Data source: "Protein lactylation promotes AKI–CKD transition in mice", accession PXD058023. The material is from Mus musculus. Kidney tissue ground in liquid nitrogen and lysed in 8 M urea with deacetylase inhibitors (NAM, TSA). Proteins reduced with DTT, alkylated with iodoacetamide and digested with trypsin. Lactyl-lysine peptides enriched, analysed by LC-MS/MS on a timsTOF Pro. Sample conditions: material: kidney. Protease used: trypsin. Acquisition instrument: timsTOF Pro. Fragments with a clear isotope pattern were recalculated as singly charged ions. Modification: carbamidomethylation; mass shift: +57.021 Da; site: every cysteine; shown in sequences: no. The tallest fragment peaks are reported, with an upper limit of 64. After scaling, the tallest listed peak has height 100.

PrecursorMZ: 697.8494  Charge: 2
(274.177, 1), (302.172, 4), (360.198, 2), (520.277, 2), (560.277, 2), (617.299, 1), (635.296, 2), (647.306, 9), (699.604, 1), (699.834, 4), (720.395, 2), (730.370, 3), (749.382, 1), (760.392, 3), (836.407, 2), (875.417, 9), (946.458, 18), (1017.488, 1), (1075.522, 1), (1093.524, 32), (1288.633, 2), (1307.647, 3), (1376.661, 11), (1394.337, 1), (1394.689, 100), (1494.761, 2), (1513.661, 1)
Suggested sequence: SK[+86.0368]FADLSEAANR
Posterior probability: 90%
PTMs: hydroxyisobutyrylation on K2 | Backbone bonds with an ion: 8 of 11 | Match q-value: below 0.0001 | Organism: Mus musculus | Observed mass: 1393.684 Da | Order taken from the database: E8-A9, A10-R12
Interpreted peaks: y3 at 360.198 | y5 at 560.277 | y6 at 647.306 | y7 at 760.392 | y8 at 875.417 | y9 at 946.458 | y10 at 1093.524 | y11 at 1307.647 | b2 at 302.172 | b4 at 520.277 | b5 at 635.296 | y10-H2O at 1075.522 | b5-H2O at 617.299 | b6-H2O at 730.370 | b9-H2O at 1017.488 | a2 at 274.177 | prec at 1394.689